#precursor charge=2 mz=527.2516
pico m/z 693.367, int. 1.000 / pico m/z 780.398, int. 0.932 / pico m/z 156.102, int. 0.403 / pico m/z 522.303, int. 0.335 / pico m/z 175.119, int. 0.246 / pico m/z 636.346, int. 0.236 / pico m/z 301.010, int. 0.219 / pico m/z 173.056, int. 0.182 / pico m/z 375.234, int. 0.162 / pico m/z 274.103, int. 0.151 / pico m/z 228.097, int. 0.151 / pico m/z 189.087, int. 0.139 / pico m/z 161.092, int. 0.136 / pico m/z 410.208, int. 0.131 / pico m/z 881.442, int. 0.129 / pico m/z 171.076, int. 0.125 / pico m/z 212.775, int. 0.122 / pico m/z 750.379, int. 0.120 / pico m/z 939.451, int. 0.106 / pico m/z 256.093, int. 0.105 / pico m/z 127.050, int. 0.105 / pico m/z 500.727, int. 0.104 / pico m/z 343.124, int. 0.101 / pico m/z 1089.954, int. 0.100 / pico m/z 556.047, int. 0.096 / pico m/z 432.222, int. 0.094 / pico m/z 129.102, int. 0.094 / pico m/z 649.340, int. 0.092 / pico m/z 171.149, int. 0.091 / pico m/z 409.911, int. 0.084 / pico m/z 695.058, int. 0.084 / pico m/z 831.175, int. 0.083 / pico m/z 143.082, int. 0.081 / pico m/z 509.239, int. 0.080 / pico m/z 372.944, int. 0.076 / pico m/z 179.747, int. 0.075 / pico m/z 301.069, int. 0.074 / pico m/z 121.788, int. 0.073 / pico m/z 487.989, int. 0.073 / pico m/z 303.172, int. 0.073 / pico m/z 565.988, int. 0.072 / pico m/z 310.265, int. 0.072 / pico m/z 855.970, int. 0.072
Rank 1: GDTSGNFK[Lactyl]R [very likely]
PTMs: lactylation on K8
Theoretical neutral mass: 1052.4887 Da
Intensity explained: 58%
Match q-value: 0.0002
Order not fixed by the main ion series: G1-D2
What each peak is:
161.092  internal-TS-CO
171.076  internal-TS-H2O
173.056  b2
175.119  y1
189.087  internal-TS
256.093  b3-H2O
274.103  b3
343.124  b4-H2O
375.234  y2
432.222  y7-H2O++
522.303  y3
636.346  y4
693.367  y5
780.398  y6
881.442  y7

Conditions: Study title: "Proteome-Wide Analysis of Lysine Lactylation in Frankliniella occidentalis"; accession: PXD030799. The analysed material came from Frankliniella sp. BIOUG14947-G11. Conditions of this sample: material: whole insect; extract: anti-lactyllysine immunoaffinity enrichment. The digestion used trypsin. Instrument and fragmentation method: Q Exactive HF, HCD.